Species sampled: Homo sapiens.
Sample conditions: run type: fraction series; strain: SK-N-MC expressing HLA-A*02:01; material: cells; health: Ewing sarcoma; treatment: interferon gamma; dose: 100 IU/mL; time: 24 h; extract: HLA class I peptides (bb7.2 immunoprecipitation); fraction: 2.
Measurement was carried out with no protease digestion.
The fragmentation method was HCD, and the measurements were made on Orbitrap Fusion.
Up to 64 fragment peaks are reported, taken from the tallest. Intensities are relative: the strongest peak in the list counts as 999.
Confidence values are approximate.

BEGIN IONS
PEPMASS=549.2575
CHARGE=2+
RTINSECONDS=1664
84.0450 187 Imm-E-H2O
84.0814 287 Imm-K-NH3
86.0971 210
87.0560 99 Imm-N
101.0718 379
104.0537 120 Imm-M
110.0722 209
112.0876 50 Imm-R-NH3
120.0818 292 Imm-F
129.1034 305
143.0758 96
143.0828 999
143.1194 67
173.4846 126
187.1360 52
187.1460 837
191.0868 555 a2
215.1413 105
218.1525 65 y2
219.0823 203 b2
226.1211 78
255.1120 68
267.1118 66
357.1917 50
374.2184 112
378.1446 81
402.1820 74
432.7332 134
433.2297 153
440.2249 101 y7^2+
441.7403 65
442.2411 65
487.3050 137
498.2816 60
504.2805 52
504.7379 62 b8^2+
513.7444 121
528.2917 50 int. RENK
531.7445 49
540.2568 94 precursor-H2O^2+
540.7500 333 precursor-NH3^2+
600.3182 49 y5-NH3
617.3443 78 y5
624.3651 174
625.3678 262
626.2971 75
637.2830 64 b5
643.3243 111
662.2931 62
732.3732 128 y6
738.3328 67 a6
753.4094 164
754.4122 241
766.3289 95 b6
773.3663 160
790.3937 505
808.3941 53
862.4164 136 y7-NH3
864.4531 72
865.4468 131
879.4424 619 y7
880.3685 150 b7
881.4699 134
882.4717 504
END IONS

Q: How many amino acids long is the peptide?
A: 9 amino acid residues.

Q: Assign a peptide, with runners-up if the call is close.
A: SMFDRENKA
ID confidence: 99%
Not ruled out: n/a
Probable second peptide in the scan: TLQEHLRQA/2 at m/z 548.30, with b2 215.14, y3 374.22, y4 487.31, y5 624.37, y6 753.41, y7 881.47